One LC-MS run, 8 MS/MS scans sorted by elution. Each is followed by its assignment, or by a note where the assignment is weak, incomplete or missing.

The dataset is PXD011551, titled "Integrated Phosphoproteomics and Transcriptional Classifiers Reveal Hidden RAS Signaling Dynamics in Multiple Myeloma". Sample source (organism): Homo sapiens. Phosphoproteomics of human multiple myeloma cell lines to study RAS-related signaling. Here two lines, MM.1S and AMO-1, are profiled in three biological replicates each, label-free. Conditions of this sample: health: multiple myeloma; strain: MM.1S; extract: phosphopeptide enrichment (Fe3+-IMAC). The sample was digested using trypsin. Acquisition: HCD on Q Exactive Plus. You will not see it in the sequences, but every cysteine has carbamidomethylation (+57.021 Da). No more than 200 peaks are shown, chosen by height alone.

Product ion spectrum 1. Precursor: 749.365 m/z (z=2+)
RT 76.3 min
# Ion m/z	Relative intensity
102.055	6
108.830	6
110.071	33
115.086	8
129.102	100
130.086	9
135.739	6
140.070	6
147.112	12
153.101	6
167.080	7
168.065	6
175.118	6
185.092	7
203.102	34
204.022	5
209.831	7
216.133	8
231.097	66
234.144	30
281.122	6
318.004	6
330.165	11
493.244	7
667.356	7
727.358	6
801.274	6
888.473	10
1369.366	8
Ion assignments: 129.102 (y1-H2O) | 231.097 (b2) | 203.102 (a2) | 234.144 (y2) | 147.112 (y1) | 330.165 (b3) | 888.473 (y8) | 130.086 (y1-NH3) | 216.133 (y2-H2O) | 102.055 (E immonium)
Match: TEVLS[+79.9663]PNSKVESK
Conf.: very likely, 90%
Organism: Homo sapiens
Neutral mass: 1496.715 Da

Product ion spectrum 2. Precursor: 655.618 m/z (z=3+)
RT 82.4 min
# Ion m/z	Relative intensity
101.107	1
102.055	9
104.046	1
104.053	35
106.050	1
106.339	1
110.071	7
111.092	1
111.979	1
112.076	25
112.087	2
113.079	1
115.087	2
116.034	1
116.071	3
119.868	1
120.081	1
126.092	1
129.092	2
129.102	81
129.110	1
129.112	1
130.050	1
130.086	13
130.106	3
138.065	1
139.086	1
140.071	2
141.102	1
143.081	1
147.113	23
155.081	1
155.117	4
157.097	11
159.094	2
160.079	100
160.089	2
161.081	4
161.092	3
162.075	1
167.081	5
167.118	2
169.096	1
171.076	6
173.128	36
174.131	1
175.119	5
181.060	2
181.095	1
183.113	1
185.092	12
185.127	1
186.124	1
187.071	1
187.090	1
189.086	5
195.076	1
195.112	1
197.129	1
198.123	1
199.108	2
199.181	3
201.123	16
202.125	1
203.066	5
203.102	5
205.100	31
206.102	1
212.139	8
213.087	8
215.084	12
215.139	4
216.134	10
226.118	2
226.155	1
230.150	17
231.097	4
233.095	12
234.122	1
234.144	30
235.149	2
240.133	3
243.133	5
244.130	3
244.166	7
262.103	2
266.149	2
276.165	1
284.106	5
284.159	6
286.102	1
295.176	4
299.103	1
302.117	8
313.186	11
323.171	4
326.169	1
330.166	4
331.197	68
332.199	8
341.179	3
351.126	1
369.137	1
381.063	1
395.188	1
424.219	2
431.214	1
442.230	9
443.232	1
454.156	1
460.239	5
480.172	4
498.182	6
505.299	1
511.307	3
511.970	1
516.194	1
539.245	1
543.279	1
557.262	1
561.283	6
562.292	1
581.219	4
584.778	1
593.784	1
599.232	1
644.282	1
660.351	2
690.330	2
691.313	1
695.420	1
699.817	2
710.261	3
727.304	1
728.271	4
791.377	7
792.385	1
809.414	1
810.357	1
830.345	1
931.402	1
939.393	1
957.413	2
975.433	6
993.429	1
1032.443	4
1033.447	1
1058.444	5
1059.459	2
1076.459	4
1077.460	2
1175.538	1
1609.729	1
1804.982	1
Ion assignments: 129.102 (y1-H2O) | 331.197 (y3) | 104.053 (M immonium) | 205.100 (a2) | 234.144 (y2) | 147.113 (y1) | 130.086 (y1-NH3) | 233.095 (b2) | 215.084 (b2-H2O) | 313.186 (y3-H2O) | 157.097 (y3-H2O^2) | 216.134 (y2-H2O) | 442.230 (y4-H2O) | 102.055 (E immonium) | 332.199 (y3 13C) | 302.117 (b3-H2O) | 791.377 (y7) | 975.433 (y9-H3PO4) | 561.283 (y5) | 460.239 (y4) | 330.166 (internal-SLE) | 235.149 (y2 13C) | 690.330 (y6) | 431.214 (internal-TSLE) | 206.102 (a2 13C) | 543.279 (y5-H2O) | 562.292 (y5 13C) | 443.232 (y4-H2O 13C) | 101.107 (K immonium) | 792.385 (y7 13C)
Match: MTSLETKTS[+79.9663]DTETEPSK
Conf.: toss-up, 45%
Not ruled out: MTSLETKT[+79.9663]SDTETEPSK [long shot, 30%]; MTS[+79.9663]LETKTSDTETEPSK [long shot, 15%]; MTSLET[+79.9663]KTSDTETEPSK [long shot, 5%]
Localization is not certain.
Organism: Homo sapiens
Neutral mass: 1963.832 Da

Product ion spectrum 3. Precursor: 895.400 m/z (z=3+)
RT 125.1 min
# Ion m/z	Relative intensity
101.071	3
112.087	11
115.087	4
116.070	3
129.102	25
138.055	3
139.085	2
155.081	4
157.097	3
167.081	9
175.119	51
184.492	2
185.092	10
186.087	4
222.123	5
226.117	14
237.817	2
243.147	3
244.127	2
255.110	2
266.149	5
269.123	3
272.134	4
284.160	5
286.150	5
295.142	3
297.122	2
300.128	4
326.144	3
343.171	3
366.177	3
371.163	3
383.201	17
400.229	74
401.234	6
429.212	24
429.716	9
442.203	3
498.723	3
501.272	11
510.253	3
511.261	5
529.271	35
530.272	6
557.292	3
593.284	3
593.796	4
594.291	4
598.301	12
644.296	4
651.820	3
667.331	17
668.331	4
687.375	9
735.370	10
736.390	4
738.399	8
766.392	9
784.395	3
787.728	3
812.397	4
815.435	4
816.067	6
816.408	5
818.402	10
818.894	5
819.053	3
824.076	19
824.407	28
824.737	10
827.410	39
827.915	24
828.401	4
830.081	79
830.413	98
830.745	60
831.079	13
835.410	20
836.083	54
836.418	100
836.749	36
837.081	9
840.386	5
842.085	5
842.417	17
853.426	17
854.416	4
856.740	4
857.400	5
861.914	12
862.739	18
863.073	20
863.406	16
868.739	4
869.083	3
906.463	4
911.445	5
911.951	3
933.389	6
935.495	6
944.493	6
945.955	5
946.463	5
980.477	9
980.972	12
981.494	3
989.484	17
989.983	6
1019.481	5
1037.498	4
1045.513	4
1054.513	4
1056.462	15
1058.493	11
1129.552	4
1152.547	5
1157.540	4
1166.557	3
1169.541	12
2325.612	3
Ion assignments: 400.229 (y3) | 175.119 (y1) | 827.410 (y15^2) | 529.271 (y4) | 827.915 (y15^2 13C) | 429.212 (y7^2) | 863.073 (parent-H3PO4^3 13C) | 862.739 (parent-H3PO4^3) | 383.201 (y3-NH3) | 667.331 (b9-H3PO4) | 863.406 (parent-H3PO4^3 13C2) | 1056.462 (y9-NH3) | 598.301 (b8) | 861.914 (y16-H3PO4^2) | 1169.541 (y10-NH3) | 112.087 (R-NH3 immonium) | 735.370 (y13^2) | 818.402 (y15-H2O^2) | 766.392 (b10-H3PO4) | 429.716 (y7^2 13C) | 530.272 (y4 13C) | 933.389 (b11-H3PO4) | 401.234 (y3 13C) | 511.261 (y4-H2O) | 911.445 (y17-H3PO4^2) | 840.386 (y7-NH3) | 266.149 (internal-PSV-H2O) | 284.160 (internal-PSV) | 286.150 (y2-NH3) | 593.796 (y10^2) | 300.128 (b5) | 644.296 (y5) | 668.331 (b9-H3PO4 13C) | 186.087 (b3) | 272.134 (a5) | 911.951 (y17-H3PO4^2 13C) | 343.171 (a6) | 101.071 (a2) | 371.163 (b6) | 442.203 (b7)
Match: AGGGGAARS[+79.9663]VS[+79.9663]PSPSVLSEGRDEPQR
Conf.: toss-up, 50%
Not ruled out: AGGGGAARS[+79.9663]VSPS[+79.9663]PSVLSEGRDEPQR [long shot, 35%]; AGGGGAARSVS[+79.9663]PS[+79.9663]PSVLSEGRDEPQR [long shot, 10%]
Localization is not certain.
Organism: Homo sapiens
Neutral mass: 2683.178 Da

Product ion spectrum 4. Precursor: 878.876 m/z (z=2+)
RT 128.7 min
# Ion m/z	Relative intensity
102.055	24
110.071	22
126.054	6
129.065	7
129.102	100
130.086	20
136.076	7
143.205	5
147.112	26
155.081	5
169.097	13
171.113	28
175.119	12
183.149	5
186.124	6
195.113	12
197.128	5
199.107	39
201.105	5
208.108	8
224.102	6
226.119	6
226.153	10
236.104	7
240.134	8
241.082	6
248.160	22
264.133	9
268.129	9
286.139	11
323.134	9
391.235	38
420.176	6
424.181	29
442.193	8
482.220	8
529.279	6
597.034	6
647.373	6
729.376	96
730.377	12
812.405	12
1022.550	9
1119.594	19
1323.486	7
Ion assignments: 129.102 (y1-H2O) | 729.376 (y7) | 199.107 (b2) | 171.113 (a2) | 147.112 (y1) | 102.055 (E immonium) | 248.160 (y2) | 130.086 (y1-NH3) | 1119.594 (y11-H3PO4) | 169.097 (internal-PA) | 812.405 (y8-H3PO4) | 730.377 (y7 13C) | 195.113 (internal-PP) | 286.139 (b3) | 268.129 (b3-H2O) | 1022.550 (y10-H3PO4) | 442.193 (b5-H3PO4) | 482.220 (internal-PPASE)
Match: TPSSS[+79.9663]PPIT[+79.9663]PPASETK
Conf.: likely, 80%
Not ruled out: TPSS[+79.9663]SPPIT[+79.9663]PPASETK [long shot, 20%]
Localization is not certain.
Organism: Homo sapiens
Neutral mass: 1755.737 Da

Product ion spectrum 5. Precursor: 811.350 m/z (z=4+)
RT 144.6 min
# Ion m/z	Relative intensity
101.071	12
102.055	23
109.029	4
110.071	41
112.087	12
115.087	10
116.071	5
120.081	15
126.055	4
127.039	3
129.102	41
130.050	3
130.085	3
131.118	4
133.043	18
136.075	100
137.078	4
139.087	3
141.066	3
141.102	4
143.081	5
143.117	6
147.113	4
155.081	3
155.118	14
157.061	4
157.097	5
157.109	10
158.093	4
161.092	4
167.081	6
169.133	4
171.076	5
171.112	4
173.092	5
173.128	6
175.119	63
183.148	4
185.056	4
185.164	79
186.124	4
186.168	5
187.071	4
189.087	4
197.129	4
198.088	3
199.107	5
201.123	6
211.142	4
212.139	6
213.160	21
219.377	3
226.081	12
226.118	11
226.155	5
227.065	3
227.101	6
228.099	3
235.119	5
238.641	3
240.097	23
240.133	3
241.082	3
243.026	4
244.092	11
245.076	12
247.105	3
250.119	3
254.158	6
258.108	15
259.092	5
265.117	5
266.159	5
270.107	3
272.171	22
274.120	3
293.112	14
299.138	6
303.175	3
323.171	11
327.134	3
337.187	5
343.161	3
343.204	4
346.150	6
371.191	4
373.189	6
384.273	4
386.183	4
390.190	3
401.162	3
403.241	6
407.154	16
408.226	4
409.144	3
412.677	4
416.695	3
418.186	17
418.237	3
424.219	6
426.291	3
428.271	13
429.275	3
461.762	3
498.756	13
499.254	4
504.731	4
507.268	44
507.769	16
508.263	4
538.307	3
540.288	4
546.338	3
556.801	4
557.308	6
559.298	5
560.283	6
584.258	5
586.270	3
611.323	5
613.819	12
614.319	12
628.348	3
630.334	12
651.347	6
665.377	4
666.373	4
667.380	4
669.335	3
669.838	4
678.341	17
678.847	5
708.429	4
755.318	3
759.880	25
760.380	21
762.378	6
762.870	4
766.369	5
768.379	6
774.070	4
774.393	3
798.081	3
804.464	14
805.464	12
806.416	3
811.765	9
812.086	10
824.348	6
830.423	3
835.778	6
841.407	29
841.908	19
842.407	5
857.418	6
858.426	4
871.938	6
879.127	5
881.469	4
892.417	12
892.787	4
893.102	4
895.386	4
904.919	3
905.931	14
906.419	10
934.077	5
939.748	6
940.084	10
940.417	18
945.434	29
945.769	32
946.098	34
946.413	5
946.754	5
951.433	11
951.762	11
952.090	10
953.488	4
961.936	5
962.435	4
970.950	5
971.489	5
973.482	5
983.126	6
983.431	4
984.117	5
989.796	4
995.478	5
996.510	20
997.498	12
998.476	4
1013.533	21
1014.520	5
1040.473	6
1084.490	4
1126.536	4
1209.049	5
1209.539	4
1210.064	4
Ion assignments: 136.075 (Y immonium) | 185.164 (a2) | 175.119 (y1) | 507.268 (y8^2) | 841.407 (y13^2) | 759.880 (y12^2) | 102.055 (E immonium) | 272.171 (y2) | 760.380 (y12^2 13C) | 213.160 (b2) | 1013.533 (y8) | 996.510 (y8-NH3) | 841.908 (y13^2 13C) | 133.043 (C(cam) immonium) | 418.186 (internal-CTR) | 678.341 (y11^2) | 407.154 (internal-YEN) | 507.769 (y8^2 13C) | 293.112 (internal-EY) | 905.931 (y14^2) | 428.271 (y3) | 498.756 (y8-NH3^2) | 226.081 (internal-EN-H2O) | 613.819 (y10^2) | 614.319 (y10^2 13C) | 112.087 (R-NH3 immonium) | 630.334 (b5) | 244.092 (internal-EN) | 157.109 (y1-H2O) | 299.138 (internal-YY-CO) | 373.189 (b3) | 557.308 (y4) | 254.158 (y2-H2O) | 1040.473 (y17-H3PO4^2) | 842.407 (y13^2 13C2) | 265.117 (internal-EY-CO) | 611.323 (y5-NH3) | 678.847 (y11^2 13C) | 259.092 (internal-EE) | 186.168 (a2 13C) | 961.936 (y15-NH3^2) | 499.254 (y8-NH3^2 13C) | 169.133 (internal-VP-CO) | 137.078 (Y immonium 13C) | 556.801 (y9^2) | 669.838 (y11-NH3^2) | 962.435 (y15-NH3^2 13C) | 386.183 (internal-PCK) | 540.288 (y4-NH3) | 158.093 (y1-NH3) | 197.129 (internal-VP) | 669.335 (y11-H2O^2) | 241.082 (internal-EE-H2O) | 343.161 (internal-ENV) | 628.348 (y5) | 327.134 (internal-YY) | 429.275 (y3 13C) | 274.120 (internal-LC)
Match: VLCTRPS[+79.9663]GNS[+79.9663]AEEYYENVPCKAERPR
Conf.: very likely, 85%
Not ruled out: VLCT[+79.9663]RPSGNS[+79.9663]AEEYYENVPCKAERPR [long shot, 10%]
Localization is not certain.
Organism: Homo sapiens
Neutral mass: 3241.371 Da

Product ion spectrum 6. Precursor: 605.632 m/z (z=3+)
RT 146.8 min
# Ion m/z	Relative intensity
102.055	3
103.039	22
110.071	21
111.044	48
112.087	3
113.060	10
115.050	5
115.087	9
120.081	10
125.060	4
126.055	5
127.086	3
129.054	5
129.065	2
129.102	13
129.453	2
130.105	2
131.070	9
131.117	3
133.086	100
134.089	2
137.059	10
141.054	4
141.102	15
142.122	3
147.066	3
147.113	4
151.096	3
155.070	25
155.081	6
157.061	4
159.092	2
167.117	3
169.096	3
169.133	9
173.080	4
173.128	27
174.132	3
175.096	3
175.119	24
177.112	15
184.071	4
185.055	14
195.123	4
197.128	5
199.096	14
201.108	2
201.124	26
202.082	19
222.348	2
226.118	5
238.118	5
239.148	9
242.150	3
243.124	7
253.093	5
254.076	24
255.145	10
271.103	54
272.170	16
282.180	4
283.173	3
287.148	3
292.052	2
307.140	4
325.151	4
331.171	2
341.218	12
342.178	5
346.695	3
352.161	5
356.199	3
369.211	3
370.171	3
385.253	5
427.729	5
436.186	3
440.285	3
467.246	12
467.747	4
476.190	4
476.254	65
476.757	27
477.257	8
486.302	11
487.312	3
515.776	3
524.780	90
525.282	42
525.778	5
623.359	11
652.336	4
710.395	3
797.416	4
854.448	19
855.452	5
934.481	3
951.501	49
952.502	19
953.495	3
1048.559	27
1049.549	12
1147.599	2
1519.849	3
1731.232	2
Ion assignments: 524.780 (y10^2) | 476.254 (y9^2) | 271.103 (b3-H3PO4) | 951.501 (y9) | 525.282 (y10^2 13C) | 173.128 (internal-SL-CO) | 476.757 (y9^2 13C) | 1048.559 (y10) | 201.124 (internal-SL) | 175.119 (y1) | 110.071 (H immonium) | 952.502 (y9 13C) | 854.448 (y8) | 202.082 (b2) | 272.170 (y2) | 185.055 (b2-NH3) | 467.246 (y9-H2O^2) | 623.359 (y5) | 486.302 (y4) | 255.145 (y2-NH3) | 169.133 (internal-VP-CO) | 477.257 (y9^2 13C2) | 155.081 (internal-PG) | 427.729 (y8^2) | 855.452 (y8 13C) | 385.253 (y3) | 197.128 (internal-VP) | 797.416 (y7) | 184.071 (b2-H2O) | 467.747 (y9-H2O^2 13C) | 112.087 (R-NH3 immonium) | 174.132 (internal-SL-CO 13C) | 710.395 (y6) | 515.776 (y10-H2O^2) | 934.481 (y9-NH3) | 370.171 (b4-H3PO4) | 127.086 (internal-PG-CO) | 346.695 (y6-H2O^2)
Match: SNS[+79.9663]VSLVPPGSSHTLPR
Conf.: toss-up, 55%
Not ruled out: SNSVS[+79.9663]LVPPGSSHTLPR [toss-up, 40%]
Localization is not certain.
Organism: Homo sapiens
Neutral mass: 1813.874 Da

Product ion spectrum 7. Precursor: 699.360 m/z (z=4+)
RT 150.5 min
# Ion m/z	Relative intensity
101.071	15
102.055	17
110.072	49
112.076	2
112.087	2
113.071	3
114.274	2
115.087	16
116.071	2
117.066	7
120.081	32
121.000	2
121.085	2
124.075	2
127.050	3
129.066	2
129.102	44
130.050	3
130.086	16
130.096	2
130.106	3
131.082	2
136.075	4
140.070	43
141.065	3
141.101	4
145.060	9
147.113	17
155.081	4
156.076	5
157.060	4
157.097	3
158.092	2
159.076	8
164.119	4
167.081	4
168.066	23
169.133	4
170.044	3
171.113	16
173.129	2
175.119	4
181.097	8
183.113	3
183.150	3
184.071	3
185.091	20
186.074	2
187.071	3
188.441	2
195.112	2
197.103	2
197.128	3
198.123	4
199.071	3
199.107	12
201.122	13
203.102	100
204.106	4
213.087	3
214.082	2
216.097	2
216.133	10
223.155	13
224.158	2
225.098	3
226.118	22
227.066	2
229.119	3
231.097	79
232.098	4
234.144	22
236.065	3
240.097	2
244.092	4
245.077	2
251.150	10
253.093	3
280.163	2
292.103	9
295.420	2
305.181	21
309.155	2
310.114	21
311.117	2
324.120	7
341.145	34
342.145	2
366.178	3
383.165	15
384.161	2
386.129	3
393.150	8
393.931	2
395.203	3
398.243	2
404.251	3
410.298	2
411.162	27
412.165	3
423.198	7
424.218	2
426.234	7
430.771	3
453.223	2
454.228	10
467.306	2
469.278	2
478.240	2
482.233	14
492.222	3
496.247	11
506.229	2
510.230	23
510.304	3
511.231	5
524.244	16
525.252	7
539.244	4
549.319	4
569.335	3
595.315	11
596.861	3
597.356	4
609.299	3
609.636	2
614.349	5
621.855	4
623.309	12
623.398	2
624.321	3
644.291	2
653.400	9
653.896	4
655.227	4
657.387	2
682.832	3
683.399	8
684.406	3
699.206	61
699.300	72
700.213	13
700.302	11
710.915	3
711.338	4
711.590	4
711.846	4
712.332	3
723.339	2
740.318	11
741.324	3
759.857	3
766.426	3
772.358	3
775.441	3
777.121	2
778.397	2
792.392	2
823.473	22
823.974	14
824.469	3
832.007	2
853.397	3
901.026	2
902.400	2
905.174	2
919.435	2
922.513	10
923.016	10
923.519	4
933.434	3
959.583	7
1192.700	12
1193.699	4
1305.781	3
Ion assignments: 203.102 (a2) | 231.097 (b2) | 110.072 (H immonium) | 129.102 (y1-H2O) | 341.145 (internal-PQD) | 411.162 (internal-TGDH) | 234.144 (y2) | 823.473 (y15-H3PO4^2) | 305.181 (y3) | 310.114 (internal-GDH) | 102.055 (E immonium) | 147.113 (y1) | 130.086 (y1-NH3) | 101.071 (Q immonium) | 823.974 (y15-H3PO4^2 13C) | 740.318 (b7) | 216.133 (y2-H2O) | 923.016 (y17-H3PO4^2 13C) | 454.228 (internal-PQDL) | 922.513 (y17-H3PO4^2) | 653.400 (y12-H3PO4^2) | 393.150 (internal-KPS[+79.9663]) | 423.198 (internal-GDHI) | 204.106 (a2 13C) | 653.896 (y12-H3PO4^2 13C) | 923.519 (y17-H3PO4^2 13C2) | 232.098 (b2 13C) | 539.244 (internal-PTPQD) | 741.324 (b7 13C) | 404.251 (y4) | 853.397 (b8) | 412.165 (internal-TGDH 13C) | 596.861 (y11-H3PO4^2) | 710.915 (y13-H3PO4^2) | 213.087 (b2-H2O) | 824.469 (y15-H3PO4^2 13C2) | 366.178 (internal-DHI) | 792.392 (b15-H2O^2) | 311.117 (internal-GDH 13C) | 112.087 (R-NH3 immonium) | 342.145 (internal-PQD 13C) | 424.218 (internal-PTPQ)
Match: TEVTGDHIPTPQDLPQRKPS[+79.9663]LVASK
Conf.: near certain, 99%
Organism: Homo sapiens
Neutral mass: 2793.411 Da

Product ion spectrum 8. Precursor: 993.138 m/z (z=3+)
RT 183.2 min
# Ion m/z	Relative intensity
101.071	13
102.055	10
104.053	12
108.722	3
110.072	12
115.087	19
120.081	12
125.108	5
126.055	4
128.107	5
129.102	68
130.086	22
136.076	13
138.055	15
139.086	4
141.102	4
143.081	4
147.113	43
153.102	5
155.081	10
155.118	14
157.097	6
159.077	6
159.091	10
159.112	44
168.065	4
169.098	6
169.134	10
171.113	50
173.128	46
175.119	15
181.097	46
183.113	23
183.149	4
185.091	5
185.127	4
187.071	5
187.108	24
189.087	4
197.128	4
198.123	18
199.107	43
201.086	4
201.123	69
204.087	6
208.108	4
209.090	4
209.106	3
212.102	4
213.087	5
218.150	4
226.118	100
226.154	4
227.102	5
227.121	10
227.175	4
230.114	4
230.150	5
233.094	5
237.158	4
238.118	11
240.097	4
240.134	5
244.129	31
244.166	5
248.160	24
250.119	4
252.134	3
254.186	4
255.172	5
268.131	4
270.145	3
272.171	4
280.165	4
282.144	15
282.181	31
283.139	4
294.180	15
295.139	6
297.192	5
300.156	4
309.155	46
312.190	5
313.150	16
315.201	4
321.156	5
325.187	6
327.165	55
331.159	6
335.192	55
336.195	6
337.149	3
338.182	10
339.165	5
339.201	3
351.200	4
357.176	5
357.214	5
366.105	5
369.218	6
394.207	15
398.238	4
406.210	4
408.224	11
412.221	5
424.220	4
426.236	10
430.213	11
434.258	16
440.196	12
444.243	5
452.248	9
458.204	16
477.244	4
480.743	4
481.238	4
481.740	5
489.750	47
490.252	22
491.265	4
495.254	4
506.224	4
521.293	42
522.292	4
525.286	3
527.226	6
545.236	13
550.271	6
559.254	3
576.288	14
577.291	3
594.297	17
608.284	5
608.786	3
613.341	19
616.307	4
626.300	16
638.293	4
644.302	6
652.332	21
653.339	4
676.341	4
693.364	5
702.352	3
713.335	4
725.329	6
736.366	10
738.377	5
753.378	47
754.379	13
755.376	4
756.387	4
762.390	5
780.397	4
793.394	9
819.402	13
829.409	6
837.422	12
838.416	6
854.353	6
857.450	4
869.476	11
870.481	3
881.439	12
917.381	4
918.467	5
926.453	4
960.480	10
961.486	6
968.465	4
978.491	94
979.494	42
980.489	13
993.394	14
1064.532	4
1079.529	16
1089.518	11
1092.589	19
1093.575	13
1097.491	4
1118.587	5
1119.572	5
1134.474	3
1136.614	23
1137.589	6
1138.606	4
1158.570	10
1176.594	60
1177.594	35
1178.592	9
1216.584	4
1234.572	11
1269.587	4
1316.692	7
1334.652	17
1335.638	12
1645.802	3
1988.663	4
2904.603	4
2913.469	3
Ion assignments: 226.118 (internal-PQ) | 978.491 (y9) | 201.123 (b2) | 129.102 (y1-H2O) | 1176.594 (y11) | 327.165 (internal-TPQ) | 335.192 (y3) | 171.113 (internal-LG) | 753.378 (y7) | 489.750 (y9^2) | 173.128 (a2) | 309.155 (internal-TPQ-H2O) | 181.097 (internal-PT-H2O) | 159.112 (internal-SV-CO) | 147.113 (y1) | 199.107 (internal-PT) | 521.293 (y5) | 979.494 (y9 13C) | 1177.594 (y11 13C) | 282.181 (b3-H2O) | 244.129 (internal-SVG) | 248.160 (y2) | 187.108 (internal-SV) | 183.113 (b2-H2O) | 130.086 (y1-NH3) | 490.252 (y9^2 13C) | 652.332 (y6) | 198.123 (internal-PQ-CO) | 1334.652 (y13) | 458.204 (internal-PQTM) | 1079.529 (y10) | 434.258 (y4) | 282.144 (internal-TPT-H2O) | 294.180 (internal-PTL-H2O) | 754.379 (y7 13C) | 545.236 (internal-PQTMS) | 101.071 (Q immonium) | 980.489 (y9 13C2) | 881.439 (y8) | 104.053 (M immonium) | 1234.572 (b12-H3PO4) | 869.476 (b9-H3PO4) | 426.236 (b5-H2O) | 1158.570 (y11-H2O) | 960.480 (parent-H3PO4^3) | 159.091 (y3-H2O^2) | 227.121 (internal-PQ 13C) | 1178.592 (y11 13C2) | 157.097 (internal-VG) | 336.195 (y3 13C) | 159.077 (internal-GT) | 169.098 (internal-SV-H2O) | 644.302 (internal-PQTMSV) | 331.159 (internal-SVGS) | 357.214 (b4) | 185.091 (internal-PS) | 233.094 (internal-TM) | 444.243 (b5) | 357.176 (internal-GTPT) | 312.190 (internal-PTL) | 481.740 (y9-NH3^2 13C) | 230.150 (y2-H2O) | 366.105 (internal-PST[+79.9663]) | 212.102 (internal-QT-H2O) | 230.114 (internal-QT) | 480.743 (y9-H2O^2) | 755.376 (y7 13C2) | 481.238 (y9-NH3^2) | 653.339 (y6 13C) | 424.220 (internal-PTPQ) | 300.156 (internal-TPT) | 189.087 (internal-ST) | 522.292 (y5 13C) | 339.201 (b4-H2O) | 870.481 (b9-H3PO4 13C)
Match: LSVGSVTS[+79.9663]RPST[+79.9663]PTLGTPTPQTMSVSTK
Conf.: long shot, 20%
Not ruled out: LSVGSVT[+79.9663]SRPST[+79.9663]PTLGTPTPQTMSVSTK [long shot, 15%]; LSVGSVTS[+79.9663]RPS[+79.9663]TPTLGTPTPQTMSVSTK [long shot, 15%]; LSVGSVTSRPS[+79.9663]T[+79.9663]PTLGTPTPQTMSVSTK [long shot, 10%]; other [toss-up, 40%]
Localization is not certain.
Neutral mass: 2976.392 Da